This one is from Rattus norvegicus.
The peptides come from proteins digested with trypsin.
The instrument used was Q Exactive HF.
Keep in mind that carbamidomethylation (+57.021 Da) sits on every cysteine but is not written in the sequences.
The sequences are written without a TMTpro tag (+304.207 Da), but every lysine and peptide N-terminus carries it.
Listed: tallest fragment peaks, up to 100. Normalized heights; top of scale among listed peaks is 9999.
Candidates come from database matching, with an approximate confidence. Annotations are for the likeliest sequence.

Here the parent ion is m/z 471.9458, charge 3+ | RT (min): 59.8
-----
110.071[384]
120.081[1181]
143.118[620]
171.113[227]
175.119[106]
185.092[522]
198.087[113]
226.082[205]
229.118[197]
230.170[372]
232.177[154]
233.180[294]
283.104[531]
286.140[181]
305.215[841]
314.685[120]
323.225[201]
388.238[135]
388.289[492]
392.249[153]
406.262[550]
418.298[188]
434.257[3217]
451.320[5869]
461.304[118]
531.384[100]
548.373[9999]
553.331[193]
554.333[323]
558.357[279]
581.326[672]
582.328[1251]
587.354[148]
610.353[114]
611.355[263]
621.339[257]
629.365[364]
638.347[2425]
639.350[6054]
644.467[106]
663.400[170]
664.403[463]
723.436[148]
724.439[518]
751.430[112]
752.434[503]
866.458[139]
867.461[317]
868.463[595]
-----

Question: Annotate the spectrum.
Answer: 548.373 -> y2, 451.320 -> y1, 434.257 -> b1, 638.347 -> b3, 120.081 -> imm. F, 305.215 -> tag ion, 581.326 -> b2, 143.118 -> internal GI-CO, 406.262 -> a1, 171.113 -> internal GI, 229.118 -> internal ID, 553.331 -> a2, 286.140 -> internal GID, 663.400 -> y3, 723.436 -> a4, 866.458 -> b5, 610.353 -> a3, 751.430 -> b4

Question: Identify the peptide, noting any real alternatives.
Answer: EFGIDPK
Estimated confidence: 99%
Other possibilities: none close

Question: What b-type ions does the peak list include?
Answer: b1, b2, b3, b4 and b5.

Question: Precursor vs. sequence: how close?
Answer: The m/z calculates to 471.9460, so the error is -0.3 ppm.